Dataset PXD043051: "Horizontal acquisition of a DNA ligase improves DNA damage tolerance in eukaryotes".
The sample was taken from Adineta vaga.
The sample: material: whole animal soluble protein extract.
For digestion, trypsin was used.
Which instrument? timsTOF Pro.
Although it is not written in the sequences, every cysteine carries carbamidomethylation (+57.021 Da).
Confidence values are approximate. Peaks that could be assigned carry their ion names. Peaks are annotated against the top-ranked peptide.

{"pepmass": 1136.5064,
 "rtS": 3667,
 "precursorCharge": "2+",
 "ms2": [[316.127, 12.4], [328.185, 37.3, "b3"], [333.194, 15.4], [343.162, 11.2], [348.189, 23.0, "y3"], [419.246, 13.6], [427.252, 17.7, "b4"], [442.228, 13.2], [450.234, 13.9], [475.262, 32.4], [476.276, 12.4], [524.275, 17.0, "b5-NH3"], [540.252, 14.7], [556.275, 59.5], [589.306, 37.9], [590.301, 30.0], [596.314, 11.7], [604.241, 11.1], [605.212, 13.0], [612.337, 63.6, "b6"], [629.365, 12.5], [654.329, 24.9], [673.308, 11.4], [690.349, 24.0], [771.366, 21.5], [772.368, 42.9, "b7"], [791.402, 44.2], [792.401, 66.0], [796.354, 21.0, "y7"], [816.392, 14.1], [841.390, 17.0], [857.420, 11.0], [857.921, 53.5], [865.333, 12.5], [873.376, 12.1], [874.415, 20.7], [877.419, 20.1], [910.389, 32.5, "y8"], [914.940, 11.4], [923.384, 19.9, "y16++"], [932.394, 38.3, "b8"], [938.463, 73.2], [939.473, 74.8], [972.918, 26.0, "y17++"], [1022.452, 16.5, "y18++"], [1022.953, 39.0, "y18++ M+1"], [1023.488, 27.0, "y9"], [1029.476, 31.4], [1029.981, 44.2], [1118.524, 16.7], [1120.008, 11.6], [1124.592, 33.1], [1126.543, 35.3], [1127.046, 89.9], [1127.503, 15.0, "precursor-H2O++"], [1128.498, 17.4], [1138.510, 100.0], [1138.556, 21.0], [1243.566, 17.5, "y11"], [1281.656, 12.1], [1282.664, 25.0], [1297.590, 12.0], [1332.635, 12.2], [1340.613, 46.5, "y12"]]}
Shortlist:
1. DIVVNACCPGYINTDMTSNK (99%)
Precursor error: +0.6 ppm | Share of listed intensity explained: 28% | Bonds covered: 11 of 19 | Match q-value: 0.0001 | Stretches of unproven order: D1-I2, N5-A6, G10-Y11, T14-T17, S18-K20